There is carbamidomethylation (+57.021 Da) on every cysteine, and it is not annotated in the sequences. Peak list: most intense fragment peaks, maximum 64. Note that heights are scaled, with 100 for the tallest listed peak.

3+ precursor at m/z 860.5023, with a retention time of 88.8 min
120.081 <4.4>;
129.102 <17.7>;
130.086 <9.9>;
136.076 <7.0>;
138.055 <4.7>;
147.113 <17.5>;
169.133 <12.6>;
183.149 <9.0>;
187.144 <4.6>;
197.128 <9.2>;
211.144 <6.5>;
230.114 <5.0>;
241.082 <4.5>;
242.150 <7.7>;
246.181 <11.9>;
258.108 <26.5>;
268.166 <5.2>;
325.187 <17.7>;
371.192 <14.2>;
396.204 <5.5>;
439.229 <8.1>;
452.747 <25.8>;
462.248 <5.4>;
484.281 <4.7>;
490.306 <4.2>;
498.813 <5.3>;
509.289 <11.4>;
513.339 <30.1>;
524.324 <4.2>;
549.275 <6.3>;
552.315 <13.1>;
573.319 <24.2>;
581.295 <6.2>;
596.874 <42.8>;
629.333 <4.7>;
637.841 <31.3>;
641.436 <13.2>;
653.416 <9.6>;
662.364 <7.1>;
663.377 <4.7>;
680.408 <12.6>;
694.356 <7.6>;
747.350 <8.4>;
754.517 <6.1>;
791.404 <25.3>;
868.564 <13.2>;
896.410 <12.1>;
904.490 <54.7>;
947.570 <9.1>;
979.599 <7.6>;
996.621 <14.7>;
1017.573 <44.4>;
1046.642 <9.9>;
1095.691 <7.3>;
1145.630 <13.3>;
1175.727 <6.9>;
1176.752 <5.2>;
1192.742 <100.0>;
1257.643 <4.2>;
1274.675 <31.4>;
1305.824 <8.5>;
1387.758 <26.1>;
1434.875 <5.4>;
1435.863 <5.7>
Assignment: PINHSLELIQELPVQNLKPAVVK, probability 0.99
Chemical formula: C118H199N31O33
Calculated monoisotopic mass: 2578.4847 Da
Precursor error: +0.2 ppm
Explained intensity: 87%
Backbone bonds with an ion: 19 of 22
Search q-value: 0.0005
Measured neutral mass: 2578.485 Da
Cleavage: one end was not made by the enzyme
Order not shown by the fragments: P1-I2, P19-V21
Peak annotations: 147.113 is y1, 246.181 is y2, 513.339 is y5, 641.436 is y6, 754.517 is y7, 868.564 is y8, 996.621 is y9, 498.813 is y9++, 1095.691 is y10, 1192.742 is y11, 596.874 is y11++, 1305.824 is y12, 653.416 is y12++, 1434.875 is y13, 211.144 is b2, 325.187 is b3, 462.248 is b4, 549.275 is b5, 662.364 is b6, 791.404 is b7, 396.204 is b7++, 904.490 is b8, 452.747 is b8++, 1017.573 is b9, 509.289 is b9++, 1145.630 is b10, 573.319 is b10++, 1274.675 is b11, 637.841 is b11++, 1387.758 is b12, 129.102 is y1-H2O, 130.086 is y1-NH3, 979.599 is y9-NH3, 1257.643 is b11-NH3, 629.333 is b11-NH3++, 183.149 is a2, 169.133 is PV-CO internal, 197.128 is PV internal, 230.114 is QE-CO internal, 242.150 is IQ internal, 258.108 is QE internal, 268.166 is PAV internal, 371.192 is IQE internal, 439.229 is PVQN internal, 552.315 is PVQNL internal, 680.408 is PVQNLK internal

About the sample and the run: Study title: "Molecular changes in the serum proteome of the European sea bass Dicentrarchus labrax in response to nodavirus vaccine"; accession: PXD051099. The sample comes from Dicentrarchus labrax. The sample: material: blood serum. enzyme=trypsin. Recorded on Orbitrap Exploris 480.